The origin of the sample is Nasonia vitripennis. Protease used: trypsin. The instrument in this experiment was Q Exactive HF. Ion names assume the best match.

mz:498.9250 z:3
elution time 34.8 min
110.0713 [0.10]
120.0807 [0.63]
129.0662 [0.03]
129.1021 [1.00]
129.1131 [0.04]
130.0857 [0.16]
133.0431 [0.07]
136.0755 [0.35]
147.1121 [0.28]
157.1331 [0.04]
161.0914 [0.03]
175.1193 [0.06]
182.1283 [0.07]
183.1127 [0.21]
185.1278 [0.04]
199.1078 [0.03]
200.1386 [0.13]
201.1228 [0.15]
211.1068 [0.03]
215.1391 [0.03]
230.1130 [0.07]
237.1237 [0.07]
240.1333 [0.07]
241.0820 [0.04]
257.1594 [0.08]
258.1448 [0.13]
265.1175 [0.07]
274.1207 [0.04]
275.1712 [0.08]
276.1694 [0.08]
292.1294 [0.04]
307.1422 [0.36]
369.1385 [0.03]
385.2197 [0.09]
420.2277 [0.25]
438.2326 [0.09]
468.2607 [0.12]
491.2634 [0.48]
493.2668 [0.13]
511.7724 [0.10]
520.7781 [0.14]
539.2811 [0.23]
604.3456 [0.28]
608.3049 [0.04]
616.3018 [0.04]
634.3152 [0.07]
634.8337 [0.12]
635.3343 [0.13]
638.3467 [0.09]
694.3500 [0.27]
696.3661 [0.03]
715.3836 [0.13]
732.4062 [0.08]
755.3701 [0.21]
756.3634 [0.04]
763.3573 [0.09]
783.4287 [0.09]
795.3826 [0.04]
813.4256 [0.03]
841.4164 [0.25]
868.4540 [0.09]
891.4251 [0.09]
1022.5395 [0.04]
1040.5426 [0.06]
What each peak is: y1+ (147.1121); y2+ (307.1422); y3+ (420.2277); y4+ (491.2634); y5+ (604.3456); y6+ (732.4062); b2+ (276.1694); b5+ (634.3152); b6+ (763.3573); b7+ (891.4251); y1-H2O+ (129.1021); y1-NH3+ (130.0857); y6-NH3+ (715.3836); b5-H2O+ (616.3018); imm(F) (120.0807); imm(C(cam)) (133.0431)
Rank 1: FKTQEEQLALC(+57.02)K, probability 99%
PTMs: carbamidomethylation on C11
Theoretical neutral mass: 1493.7548 Da
Precursor error: -1.1 ppm
Bonds covered: 8 of 11
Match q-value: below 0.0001
Precursor neutral mass: 1493.753 Da
Residues the ladder does not order: F1-K2, T3-E5